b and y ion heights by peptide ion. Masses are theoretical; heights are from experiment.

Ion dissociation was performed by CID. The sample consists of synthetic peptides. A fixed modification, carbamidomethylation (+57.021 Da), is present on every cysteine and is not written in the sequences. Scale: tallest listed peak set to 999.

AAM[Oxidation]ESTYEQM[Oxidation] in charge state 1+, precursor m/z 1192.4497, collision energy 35
419.1595  21 <b4> | 423.1544  6 <y3> | 506.1915  19 <b5> | 586.2177  235 <y4> | 607.2392  71 <b6>
687.2654  180 <y5> | 770.3026  502 <b7> | 774.2974  207 <y6> | 899.3452  841 <b8> | 903.3400  79 <y7>
1027.4037  999 <b9> | 1050.3755  268 <y8> | 1121.4126  17 <y9>

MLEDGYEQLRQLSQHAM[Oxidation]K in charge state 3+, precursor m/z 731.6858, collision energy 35
245.1318  61 <b2> | 294.1482  3 <y2> | 359.1711  1 <y6++> | 365.1853  8 <y3> | 374.1744  24 <b3>
479.7424  1 <y8++> | 489.2014  32 <b4> | 502.2442  14 <y4> | 546.2228  5 <b5> | 557.7929  24 <y9++>
614.3350  53 <y10++> | 618.2899  21 <b10++> | 630.3028  10 <y5> | 678.3643  33 <y11++> | 682.3192  28 <b11++>
709.2861  22 <b6> | 717.3348  45 <y6> | 742.8856  58 <y12++> | 782.3772  4 <b13++> | 824.4172  53 <y13++>
830.4189  10 <y7> | 838.3287  7 <b7> | 852.9279  244 <y14++> | 910.4414  303 <y15++> | 914.9360  12 <b15++>
950.4545  14 <b16++> | 958.4775  22 <y8> | 966.3873  147 <b8> | 974.9627  999 <y16++> | 1023.9722  17 <b17++>
1031.5048  193 <y17++> | 1079.4714  8 <b9> | 1114.5786  1 <y9> | 1235.5725  1 <b10> | 1355.7212  1 <y11>
1363.6311  3 <b11> | 1476.7151  1 <b12> | 1691.8058  2 <b14>

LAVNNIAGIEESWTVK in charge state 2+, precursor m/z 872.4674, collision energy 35
246.1812  2 <y2> | 284.1969  7 <b3> | 347.2289  56 <y3> | 398.2398  18 <b4> | 496.2584  37 <y8++>
512.2827  69 <b5> | 533.3082  88 <y4> | 620.3402  139 <y5> | 625.3668  191 <b6> | 673.8512  9 <y12++>
696.4039  152 <b7> | 730.8726  31 <y13++> | 749.3828  137 <y6> | 753.4254  54 <b8> | 780.4069  87 <y14++>
866.5094  4 <b9> | 878.4254  205 <y7> | 991.5095  104 <y8> | 995.5520  45 <b10> | 1048.5310  648 <y9>
1119.5681  999 <y10> | 1124.5946  52 <b11> | 1211.6266  33 <b12> | 1232.6521  113 <y11> | 1346.6951  69 <y12>
1397.7059  25 <b13> | 1460.7380  50 <y13> | 1498.7537  13 <b14> | 1559.8064  8 <y14> | 1597.8220  39 <b15>
1630.8435  1 <y15>

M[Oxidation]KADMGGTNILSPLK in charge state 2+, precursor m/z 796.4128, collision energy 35
260.1969  13 <y2> | 276.1376  66 <b2> | 347.1747  73 <b3> | 354.1462  8 <b7++> | 357.2496  168 <y3>
404.6700  2 <b8++> | 443.2738  29 <y8++> | 444.2816  184 <y4> | 461.6915  46 <b9++> | 462.2017  121 <b4>
500.2953  8 <y10++> | 518.2335  12 <b10++> | 557.3657  125 <y5> | 565.8156  382 <y11++> | 574.7756  22 <b11++>
593.2422  95 <b5> | 618.2916  20 <b12++> | 623.3290  8 <y12++> | 650.2637  44 <b6> | 658.8476  17 <y13++>
666.8179  22 <b13++> | 670.4498  40 <y6> | 707.2851  18 <b7> | 723.3600  69 <b14++> | 784.4927  52 <y7>
808.3328  12 <b8> | 885.5404  38 <y8> | 922.3757  20 <b9> | 942.5618  100 <y9> | 999.5833  381 <y10>
1035.4598  61 <b10> | 1130.6238  999 <y11> | 1148.5438  126 <b11> | 1235.5759  178 <b12> | 1245.6508  290 <y12>
1316.6879  281 <y13> | 1332.6287  3 <b13> | 1444.7828  11 <y14> | 1445.7126  32 <b14>